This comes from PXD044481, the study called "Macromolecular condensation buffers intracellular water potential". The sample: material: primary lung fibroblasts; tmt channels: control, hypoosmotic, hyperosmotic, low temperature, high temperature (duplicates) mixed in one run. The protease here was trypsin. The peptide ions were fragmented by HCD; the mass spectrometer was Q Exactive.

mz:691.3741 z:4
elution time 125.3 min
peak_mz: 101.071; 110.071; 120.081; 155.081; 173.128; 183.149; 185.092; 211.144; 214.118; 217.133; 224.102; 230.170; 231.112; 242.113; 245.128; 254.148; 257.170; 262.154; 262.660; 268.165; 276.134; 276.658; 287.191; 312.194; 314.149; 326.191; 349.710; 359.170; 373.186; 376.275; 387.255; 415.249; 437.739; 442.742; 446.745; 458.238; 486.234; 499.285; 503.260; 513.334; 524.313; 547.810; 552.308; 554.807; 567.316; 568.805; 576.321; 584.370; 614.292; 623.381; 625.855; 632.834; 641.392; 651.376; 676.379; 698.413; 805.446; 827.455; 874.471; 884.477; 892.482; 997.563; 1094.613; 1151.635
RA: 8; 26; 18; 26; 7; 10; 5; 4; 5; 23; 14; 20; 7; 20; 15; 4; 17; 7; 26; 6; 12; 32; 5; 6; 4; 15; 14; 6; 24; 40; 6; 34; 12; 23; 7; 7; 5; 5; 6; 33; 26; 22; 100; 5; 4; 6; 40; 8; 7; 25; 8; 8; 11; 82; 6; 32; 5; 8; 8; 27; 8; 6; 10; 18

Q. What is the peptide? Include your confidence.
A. {"(tmt)-GQHVPGSPFQFTVGPLGEGGAHK(tmt)": "99%"}

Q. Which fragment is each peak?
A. 376.28 y1; 513.33 y2; 257.17 y2++; 584.37 y3; 641.39 y4; 698.41 y5; 349.71 y5++; 827.46 y6; 884.48 y7; 442.74 y7++; 997.56 y8; 499.29 y8++; 1094.61 y9; 547.81 y9++; 1151.64 y10; 576.32 y10++; 625.86 y11++; 676.38 y12++; 287.19 b1; 415.25 b2; 552.31 b3; 276.66 b3++; 651.38 b4; 326.19 b4++; 805.45 b6; 892.48 b7; 446.75 b7++; 568.81 b9++; 632.83 b10++; 623.38 y4-H2O; 567.32 y10-H2O++; 874.47 b7-H2O; 437.74 b7-H2O++; 387.26 a2; 524.31 a3; 155.08 int. PG; 183.15 int. PL-CO; 185.09 int. SP; 211.14 int. PL; 217.13 int. PF-CO; 224.10 int. PGS-H2O; 242.11 int. PGS; 245.13 int. PF; 254.15 int. VPG; 268.17 int. GPL; 276.13 int. FQ; 373.19 int. PFQ; 486.23 int. PGSPF; 614.29 int. PGSPFQ; 101.07 Q immonium; 110.07 H immonium; 120.08 F immonium; 230.17 intact tag